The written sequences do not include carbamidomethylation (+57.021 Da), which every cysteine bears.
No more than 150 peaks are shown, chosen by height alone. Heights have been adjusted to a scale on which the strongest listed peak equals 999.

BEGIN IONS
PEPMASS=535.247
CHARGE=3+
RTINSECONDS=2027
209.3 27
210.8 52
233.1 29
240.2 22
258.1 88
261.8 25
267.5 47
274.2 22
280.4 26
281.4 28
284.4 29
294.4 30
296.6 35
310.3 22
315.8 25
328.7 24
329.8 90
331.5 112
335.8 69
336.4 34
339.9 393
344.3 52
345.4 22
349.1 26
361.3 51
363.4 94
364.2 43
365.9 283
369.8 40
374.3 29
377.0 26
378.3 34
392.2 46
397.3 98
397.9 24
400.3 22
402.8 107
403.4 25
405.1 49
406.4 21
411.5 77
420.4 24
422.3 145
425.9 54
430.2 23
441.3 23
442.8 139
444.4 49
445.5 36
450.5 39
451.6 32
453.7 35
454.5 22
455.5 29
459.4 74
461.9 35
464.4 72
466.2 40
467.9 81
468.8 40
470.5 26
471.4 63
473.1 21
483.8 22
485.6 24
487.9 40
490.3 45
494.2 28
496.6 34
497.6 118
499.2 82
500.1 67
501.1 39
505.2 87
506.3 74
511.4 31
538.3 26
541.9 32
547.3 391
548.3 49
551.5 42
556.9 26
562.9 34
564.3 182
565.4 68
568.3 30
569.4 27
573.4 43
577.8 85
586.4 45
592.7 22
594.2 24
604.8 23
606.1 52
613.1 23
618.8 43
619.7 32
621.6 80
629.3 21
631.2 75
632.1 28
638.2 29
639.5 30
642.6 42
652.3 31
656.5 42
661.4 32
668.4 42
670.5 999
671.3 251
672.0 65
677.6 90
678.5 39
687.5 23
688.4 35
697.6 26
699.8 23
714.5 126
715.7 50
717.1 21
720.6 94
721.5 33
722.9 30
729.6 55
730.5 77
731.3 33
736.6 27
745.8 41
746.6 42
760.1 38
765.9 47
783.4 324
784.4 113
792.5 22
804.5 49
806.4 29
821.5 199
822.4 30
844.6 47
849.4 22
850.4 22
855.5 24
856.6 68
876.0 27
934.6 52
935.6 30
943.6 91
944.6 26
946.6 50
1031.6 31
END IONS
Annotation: y3 = 363.4, y5 = 670.5, y6 = 783.4, y7 = 943.6, y9 2+ = 577.8, b5 = 564.3, b6 = 661.4, b6 2+ = 331.5, b7 = 821.5, b8 = 934.6, b8 2+ = 467.9, b10 2+ = 621.6, y4-H2O = 505.2, b5-NH3 = 547.3, b12-H2O 2+ = 720.6, a4 = 422.3, b5-NH3 13C = 548.3, b5 13C = 565.4, y5 13C = 671.3, y6 13C = 784.4, b7 13C = 822.4, b8 13C = 935.6, y7 13C = 944.6
Top candidate: KSYANPCIFCSEK
Reliability: 0.99
Calculated mass: 1602.7170 Da
Intensity explained: 38%
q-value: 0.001
Neutral mass: 1602.719 Da
Order not shown by the fragments: K1-A4, F9-C10, S11-K13

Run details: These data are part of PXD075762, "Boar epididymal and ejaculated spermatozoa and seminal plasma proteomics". The sample was taken from Sus scrofa domesticus. Sample conditions: strain: Pietrain; material: ejaculated spermatozoa; health: mature fertile; fraction: gel band 19; extract: SDS extraction, SDS-PAGE in-gel tryptic digest. enzyme=trypsin. Instrument = LTQ Orbitrap Velos; fragmentation = CID. Fragment m/z values are accurate only to about 0.5.